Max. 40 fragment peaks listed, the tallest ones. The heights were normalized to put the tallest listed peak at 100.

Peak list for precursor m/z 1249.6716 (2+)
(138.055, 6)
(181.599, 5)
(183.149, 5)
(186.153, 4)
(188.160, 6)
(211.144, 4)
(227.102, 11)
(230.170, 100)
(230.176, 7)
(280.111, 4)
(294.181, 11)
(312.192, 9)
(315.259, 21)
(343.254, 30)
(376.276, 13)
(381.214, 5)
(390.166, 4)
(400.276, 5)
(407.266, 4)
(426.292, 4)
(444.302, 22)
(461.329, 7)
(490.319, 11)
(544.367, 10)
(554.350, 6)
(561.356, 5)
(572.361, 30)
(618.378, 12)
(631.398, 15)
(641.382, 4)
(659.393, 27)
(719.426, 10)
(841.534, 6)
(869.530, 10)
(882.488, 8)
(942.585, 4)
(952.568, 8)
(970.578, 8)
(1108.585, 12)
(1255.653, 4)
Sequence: [TMT6plex]-ITQSPLTIC[Carbamidomethyl]FPEYTGANK[TMT6plex], 99%
Formula: C107[13C]8H182N24[15N]2O33S
Mass error: -0.2 ppm
Backbone bonds with an ion: 14 of 17
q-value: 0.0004
Neutral mass: 2497.329 Da
Assignments: 183.15 (int PL-CO), 211.14 (int PL), 227.10 (int PE), 230.17 (tag ion), 294.18 (int PLT-H2O), 312.19 (int PLT), 315.26 (a1), 343.25 (b1), 376.28 (y1), 390.17 (int PEY), 426.29 (b2-H2O), 444.30 (b2), 490.32 (y2), 544.37 (a3), 554.35 (b3-H2O), 561.36 (y3), 572.36 (b3), 618.38 (y4), 631.40 (a4), 641.38 (b4-H2O), 659.39 (b4), 719.43 (y5), 841.53 (a6), 869.53 (b6), 882.49 (y6), 942.59 (a7), 952.57 (b7-H2O), 970.58 (b7), 1108.59 (y8), 1255.65 (y9)

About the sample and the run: In terms of species, the sample is from Rattus norvegicus. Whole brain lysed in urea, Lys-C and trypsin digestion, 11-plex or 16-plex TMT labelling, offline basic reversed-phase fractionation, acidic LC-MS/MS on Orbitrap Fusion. Experimental condition: material: whole brain. Peptides were generated by digestion with trypsin. The fragmentation method was HCD, and the measurements were made on Orbitrap Fusion.